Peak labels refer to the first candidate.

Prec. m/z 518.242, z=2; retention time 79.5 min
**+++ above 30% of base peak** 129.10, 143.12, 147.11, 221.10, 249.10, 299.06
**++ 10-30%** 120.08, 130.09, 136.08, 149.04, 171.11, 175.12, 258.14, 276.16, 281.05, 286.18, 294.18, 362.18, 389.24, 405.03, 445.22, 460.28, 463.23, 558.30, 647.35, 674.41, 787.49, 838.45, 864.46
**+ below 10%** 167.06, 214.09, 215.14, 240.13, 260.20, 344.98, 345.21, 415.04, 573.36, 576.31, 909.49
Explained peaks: Imm-F 120.08 | y1-H2O 129.10 | y1-NH3 130.09 | Imm-Y 136.08 | y1 147.11 | y2 294.18
Peptide: TNYTFDFK (toss-up, 40%); alternatively something unlisted (toss-up, 60%)
Observed mass: 1034.469 Da

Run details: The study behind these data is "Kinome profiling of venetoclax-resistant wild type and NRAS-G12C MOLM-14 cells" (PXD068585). Sample source (organism): Homo sapiens. The study asks how acute myeloid leukemia cells become resistant to venetoclax and gilteritinib, with RAS pathway stimulation as the suspected cause. Kinome profiling by multiplexed kinase inhibitor bead enrichment compared MOLM-14 cells with wild type or G12C-mutant NRAS, either treatment-naive or venetoclax resistant. Sample conditions: strain: MOLM-14; material: cells; genotype: NRAS G12C; extract: multiplexed kinase inhibitor bead enrichment. The enzyme used for digestion was trypsin. Tandem mass spectra were obtained on Q Exactive HF by means of HCD fragmentation.